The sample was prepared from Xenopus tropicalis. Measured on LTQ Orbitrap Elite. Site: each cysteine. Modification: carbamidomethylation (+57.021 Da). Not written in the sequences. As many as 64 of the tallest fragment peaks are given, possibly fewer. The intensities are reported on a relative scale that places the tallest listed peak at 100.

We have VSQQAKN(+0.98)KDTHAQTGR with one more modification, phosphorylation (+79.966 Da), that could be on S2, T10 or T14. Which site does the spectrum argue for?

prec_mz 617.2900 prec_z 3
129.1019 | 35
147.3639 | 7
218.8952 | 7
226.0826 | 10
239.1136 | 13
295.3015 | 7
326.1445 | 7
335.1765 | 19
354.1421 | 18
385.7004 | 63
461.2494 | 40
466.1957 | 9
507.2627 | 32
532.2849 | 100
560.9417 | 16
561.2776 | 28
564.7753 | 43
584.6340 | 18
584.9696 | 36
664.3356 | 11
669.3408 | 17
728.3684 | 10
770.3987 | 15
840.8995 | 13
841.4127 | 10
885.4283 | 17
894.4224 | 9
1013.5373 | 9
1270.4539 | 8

Agreement with y7 2+ at 385.7004, y9 2+ at 507.2627 and y10 2+ at 564.7753 is found for S2 but not for T10. Ion(s) y7 2+ at 385.7004, y5 at 532.2849 and y10 2+ at 564.7753: match for S2, no match for T14. Site = S2; peptide = VS(+79.97)QQAKN(+0.98)KDTHAQTGR.

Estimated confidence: 95%
Peak assignments: 461.2494 y4 | 532.2849 y5 | 669.3408 y6 | 335.1765 y6 2+ | 770.3987 y7 | 385.7004 y7 2+ | 885.4283 y8 | 1013.5373 y9 | 507.2627 y9 2+ | 564.7753 y10 2+ | 664.3356 y12 2+ | 728.3684 y13 2+ | 584.6340 prec-H3PO4 3+ | 239.1136 int TH | 354.1421 int DTH | 584.9696 prec-H3PO4 3+ 13C